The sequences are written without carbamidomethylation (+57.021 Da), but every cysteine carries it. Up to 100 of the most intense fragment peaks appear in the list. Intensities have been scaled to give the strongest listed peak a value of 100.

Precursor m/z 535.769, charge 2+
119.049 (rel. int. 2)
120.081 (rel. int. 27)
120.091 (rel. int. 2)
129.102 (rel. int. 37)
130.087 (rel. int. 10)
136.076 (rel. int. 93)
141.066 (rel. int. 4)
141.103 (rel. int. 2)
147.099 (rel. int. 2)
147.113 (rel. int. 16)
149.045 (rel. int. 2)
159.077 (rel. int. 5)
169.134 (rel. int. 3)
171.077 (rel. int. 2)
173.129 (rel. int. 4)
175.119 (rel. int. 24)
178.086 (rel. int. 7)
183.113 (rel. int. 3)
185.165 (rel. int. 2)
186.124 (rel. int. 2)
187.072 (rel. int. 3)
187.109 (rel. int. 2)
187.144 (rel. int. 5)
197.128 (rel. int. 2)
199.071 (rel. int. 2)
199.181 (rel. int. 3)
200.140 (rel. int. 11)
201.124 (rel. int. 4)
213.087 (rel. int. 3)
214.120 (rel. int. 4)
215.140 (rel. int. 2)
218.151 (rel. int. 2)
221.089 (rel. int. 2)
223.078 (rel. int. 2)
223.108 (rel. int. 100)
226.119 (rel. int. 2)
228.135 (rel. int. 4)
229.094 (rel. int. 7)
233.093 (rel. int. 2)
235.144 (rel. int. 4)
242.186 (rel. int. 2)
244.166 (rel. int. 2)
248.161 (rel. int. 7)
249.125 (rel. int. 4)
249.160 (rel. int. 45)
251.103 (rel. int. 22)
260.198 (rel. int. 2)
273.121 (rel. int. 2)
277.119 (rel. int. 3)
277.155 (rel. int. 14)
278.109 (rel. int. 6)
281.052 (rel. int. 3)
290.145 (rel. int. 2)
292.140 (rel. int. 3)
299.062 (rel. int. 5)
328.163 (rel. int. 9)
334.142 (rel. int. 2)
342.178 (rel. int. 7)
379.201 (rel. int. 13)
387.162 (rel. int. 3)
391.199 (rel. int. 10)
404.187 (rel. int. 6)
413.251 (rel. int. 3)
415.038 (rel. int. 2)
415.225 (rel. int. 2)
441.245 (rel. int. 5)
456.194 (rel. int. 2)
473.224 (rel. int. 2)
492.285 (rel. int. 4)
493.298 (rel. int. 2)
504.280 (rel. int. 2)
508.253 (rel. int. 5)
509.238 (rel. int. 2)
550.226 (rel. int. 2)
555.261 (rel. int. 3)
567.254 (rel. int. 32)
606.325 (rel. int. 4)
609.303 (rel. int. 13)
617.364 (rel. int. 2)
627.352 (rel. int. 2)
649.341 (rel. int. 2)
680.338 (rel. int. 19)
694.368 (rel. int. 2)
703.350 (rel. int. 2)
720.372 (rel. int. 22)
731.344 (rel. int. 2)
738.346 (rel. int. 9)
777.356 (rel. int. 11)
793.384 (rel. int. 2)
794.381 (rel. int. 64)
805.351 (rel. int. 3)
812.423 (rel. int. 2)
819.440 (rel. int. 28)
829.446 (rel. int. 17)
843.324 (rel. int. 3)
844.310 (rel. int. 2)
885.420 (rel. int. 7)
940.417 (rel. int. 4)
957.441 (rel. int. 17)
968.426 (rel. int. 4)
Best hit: LYNIYNDR
Probability correct: 99%
Mods: none
Molecular formula: C48H71N13O15
Fragment assignments: 175.119 (y1 +R), 290.145 (y2 +D), 404.187 (y3 +N), 567.254 (y4 +Y), 680.338 (y5 +I), 794.381 (y6 +N), 957.441 (y7 +Y), 277.155 (b2 +LY), 391.199 (b3 +N), 504.280 (b4 +I), 273.121 (y2-NH3), 387.162 (y3-NH3), 550.226 (y4-NH3), 777.356 (y6-NH3), 940.417 (y7-NH3), 649.341 (b5-H2O), 249.160 (a2), 136.076 (Imm-Y)

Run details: Conditions of this sample: organism: Plasmodium falciparum; strain: NF54; extract: streptavidin pull-down of biotinylated proteins; method: nanoLC-MS/MS Orbitrap Exploris 480 DDA positive mode. The digesting enzyme was trypsin. MS2 fragmentation method: HCD.